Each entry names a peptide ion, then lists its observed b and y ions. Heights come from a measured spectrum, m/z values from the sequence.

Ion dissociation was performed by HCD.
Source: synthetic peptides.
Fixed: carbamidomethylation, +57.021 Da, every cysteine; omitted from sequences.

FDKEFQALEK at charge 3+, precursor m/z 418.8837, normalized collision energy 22
#1 147.113 13 (y(1))
#2 195.123 1 (y(3)^2)
#3 230.642 4 (y(4)^2)
#4 263.103 10 (b(2))
#5 276.155 10 (y(2))
#6 294.671 2 (y(5)^2)
#7 334.158 5 (b(5)^2)
#8 368.205 2 (y(6)^2)
#9 389.239 22 (y(3))
#10 391.198 2 (b(3))
#11 398.187 16 (b(6)^2)
#12 433.706 5 (b(7)^2)
#13 460.277 68 (y(4))
#14 496.774 34 (y(8)^2)
#15 520.240 8 (b(4))
#16 554.288 100 (y(9)^2)
#17 588.335 10 (y(5))
#18 667.309 9 (b(5))
#19 735.404 5 (y(6))
#20 795.367 4 (b(6))
#21 864.446 8 (y(7))
#22 866.404 5 (b(7))
#23 979.488 1 (b(8))

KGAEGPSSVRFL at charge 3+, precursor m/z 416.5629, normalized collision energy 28
#1 132.102 100 (y(1))
#2 257.161 2 (b(3))
#3 270.642 2 (b(6)^2)
#4 279.170 2 (y(2))
#5 311.190 1 (y(5)^2)
#6 314.158 2 (b(7)^2)
#7 386.203 5 (b(4))
#8 403.232 8 (y(7)^2)
#9 435.271 26 (y(3))
#10 443.225 76 (b(5))
#11 485.259 6 (b(10)^2)
#12 534.340 29 (y(4))
#13 558.793 3 (b(11)^2)
#14 560.293 9 (y(11)^2)
#15 621.372 51 (y(5))
#16 627.310 6 (b(7))
#17 708.404 40 (y(6))
#18 714.342 4 (b(8))
#19 805.457 1 (y(7))

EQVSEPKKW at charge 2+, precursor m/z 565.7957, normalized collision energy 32
#1 205.097 21 (y(1))
#2 258.108 66 (b(2))
#3 333.192 41 (y(2))
#4 357.177 8 (b(3))
#5 387.711 7 (y(6)^2)
#6 437.245 10 (y(7)^2)
#7 461.287 10 (y(3))
#8 501.274 3 (y(8)^2)
#9 558.340 100 (y(4))
#10 687.382 14 (y(5))
#11 774.414 69 (y(6))
#12 873.483 63 (y(7))
#13 926.494 12 (b(8))

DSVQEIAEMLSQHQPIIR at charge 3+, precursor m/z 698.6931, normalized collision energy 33
#1 175.119 31 (y(1))
#2 203.066 37 (b(2))
#3 288.203 9 (y(2))
#4 302.135 14 (b(3))
#5 382.232 10 (y(6)^2)
#6 401.287 3 (y(3))
#7 430.193 11 (b(4))
#8 489.778 18 (y(8)^2)
#9 498.340 100 (y(4))
#10 546.320 18 (y(9)^2)
#11 559.236 17 (b(5))
#12 611.840 36 (y(10)^2)
#13 626.398 36 (y(5))
#14 672.320 2 (b(6))
#15 676.361 31 (y(11)^2)
#16 711.880 93 (y(12)^2)
#17 743.357 3 (b(7))
#18 763.457 48 (y(6))
#19 768.422 60 (y(13)^2)
#20 832.943 61 (y(14)^2)
#21 891.516 19 (y(7))
#22 896.972 37 (y(15)^2)
#23 946.507 7 (y(16)^2)
#24 978.548 54 (y(8))
#25 1091.632 24 (y(9))
#26 1222.672 14 (y(10))
#27 1351.715 9 (y(11))
#28 1422.752 9 (y(12))

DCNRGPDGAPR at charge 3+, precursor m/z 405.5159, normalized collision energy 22
#1 175.119 1 (y(1))
#2 272.172 17 (y(2))
#3 273.608 3 (b(4)^2)
#4 276.065 13 (b(2))
#5 302.119 2 (b(5)^2)
#6 306.659 7 (y(6)^2)
#7 335.169 3 (y(7)^2)
#8 343.209 2 (y(3))
#9 350.645 4 (b(6)^2)
#10 400.230 21 (y(4))
#11 408.159 6 (b(7)^2)
#12 413.220 11 (y(8)^2)
#13 436.669 1 (b(8)^2)
#14 470.241 100 (y(9)^2)
#15 515.257 13 (y(5))
#16 550.257 8 (y(10)^2)
#17 603.230 10 (b(5))
#18 612.310 3 (y(6))
#19 669.331 3 (y(7))

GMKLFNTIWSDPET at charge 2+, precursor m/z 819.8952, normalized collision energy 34
#1 120.066 6 (y(1))
#2 249.108 8 (y(2))
#3 317.164 4 (b(3))
#4 346.161 100 (y(3))
#5 430.248 22 (b(4))
#6 461.188 10 (y(4))
#7 577.317 14 (b(5))
#8 691.360 7 (b(6))
#9 734.299 4 (y(6))
#10 792.407 12 (b(7))
#11 905.491 12 (b(8))
#12 1091.571 5 (b(9))
#13 1293.630 15 (b(11))

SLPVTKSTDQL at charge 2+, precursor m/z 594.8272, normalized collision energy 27
#1 132.102 4 (y(1))
#2 201.123 7 (b(2))
#3 260.160 2 (y(2))
#4 298.176 3 (b(3))
#5 357.213 6 (b(7)^2)
#6 494.769 100 (y(9)^2)
#7 691.362 4 (y(6))
#8 792.410 19 (y(7))
#9 891.478 7 (y(8))
#10 929.494 2 (b(9))
#11 988.531 27 (y(9))

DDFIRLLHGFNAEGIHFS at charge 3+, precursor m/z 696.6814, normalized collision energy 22
#1 106.050 42 (y(1))
#2 253.118 77 (y(2))
#3 390.177 52 (y(3))
#4 505.775 97 (b(8)^2)
#5 534.285 35 (b(9)^2)
#6 560.283 26 (y(5))
#7 607.819 48 (b(10)^2)
#8 608.281 52 (y(11)^2)
#9 664.841 42 (b(11)^2)
#10 700.359 45 (b(12)^2)
#11 764.881 45 (b(13)^2)
#12 793.392 29 (b(14)^2)
#13 849.934 100 (b(15)^2)
#14 873.483 26 (b(7))
#15 874.405 26 (y(8))
#16 918.463 87 (b(16)^2)
#17 1078.495 39 (y(10))

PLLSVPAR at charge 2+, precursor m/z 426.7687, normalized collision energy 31
#1 175.119 6 (y(1))
#2 211.144 40 (b(2))
#3 324.228 5 (b(3))
#4 343.209 13 (y(3))
#5 411.260 2 (b(4))
#6 442.277 8 (y(4))
#7 529.309 51 (y(5))
#8 642.393 100 (y(6))
#9 755.477 39 (y(7))

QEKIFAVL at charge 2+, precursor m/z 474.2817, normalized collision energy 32
#1 132.102 100 (y(1))
#2 231.170 32 (y(2))
#3 258.108 11 (b(2))
#4 359.200 7 (b(6)^2)
#5 499.287 11 (b(4))
#6 646.356 5 (b(5))
#7 690.455 4 (y(6))
#8 717.393 49 (b(6))
#9 816.461 10 (b(7))